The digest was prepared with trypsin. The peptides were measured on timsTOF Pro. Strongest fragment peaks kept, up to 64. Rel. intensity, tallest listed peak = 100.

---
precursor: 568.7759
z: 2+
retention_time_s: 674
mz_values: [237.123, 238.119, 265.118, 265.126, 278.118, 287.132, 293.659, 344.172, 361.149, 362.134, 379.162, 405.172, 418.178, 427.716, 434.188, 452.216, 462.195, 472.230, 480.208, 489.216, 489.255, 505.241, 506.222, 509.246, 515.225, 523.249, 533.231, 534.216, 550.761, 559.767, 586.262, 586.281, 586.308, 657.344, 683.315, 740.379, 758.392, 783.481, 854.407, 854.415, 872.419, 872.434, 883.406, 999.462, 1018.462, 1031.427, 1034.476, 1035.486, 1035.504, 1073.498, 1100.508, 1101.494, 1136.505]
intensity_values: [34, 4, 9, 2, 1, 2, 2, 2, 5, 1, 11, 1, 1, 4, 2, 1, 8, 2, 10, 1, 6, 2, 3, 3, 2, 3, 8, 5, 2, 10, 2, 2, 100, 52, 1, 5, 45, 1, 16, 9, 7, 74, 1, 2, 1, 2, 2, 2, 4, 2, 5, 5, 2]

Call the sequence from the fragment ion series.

The precursor m/z of 568.7759 at charge 2+ translates to a neutral mass of 1135.537 Da.

Here is the y series, read from the C-terminus and starting from water plus a proton (19.018):
y(n) 489.255: +470.237 = an unassigned stretch
y(n) 586.308: +97.053 = P
y(n) 657.344: +71.036 = A
y(n) 758.392: +101.048 = T
y(n) 872.434: +114.042 = N
y(n) 1035.504: +163.070 = Y
Subtracting the last y ion from MH+: 101.04 = T

b series | from N-terminus | start H+ (1.007):
b2 265.118: +264.111 = possibly T + Y (order not shown)
b3 379.162: +114.044 = N
b4 480.208: +101.046 = T

The steps fix TYNTAP<470.237>, where a mass stands for residues that they leave open.

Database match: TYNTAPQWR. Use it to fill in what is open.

- QWR: calculated 470.239, observed 470.237
The peptide's calculated mass is 1135.541 Da.

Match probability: 99%
Annotated peaks: 237.12 [a2] | 265.12 [b2] | 287.13 [int(NTA)] | 293.66 [y4 2+] | 344.17 [y2-NH3] | 361.15 [b3-H2O] | 362.13 [b3-NH3] | 379.16 [b3] | 427.72 [y7-H2O 2+] | 452.22 [a4] | 462.20 [b4-H2O] | 472.23 [y3-NH3] | 480.21 [b4] | 489.26 [y3] | 509.25 [y8-H2O 2+] | 533.23 [b5-H2O] | 534.22 [b5-NH3] | 559.77 [parent-H2O 2+] | 586.31 [y4] | 657.34 [y5] | 740.38 [y6-H2O] | 758.39 [y6] | 872.43 [y7] | 1018.46 [y8-NH3] | 1035.50 [y8]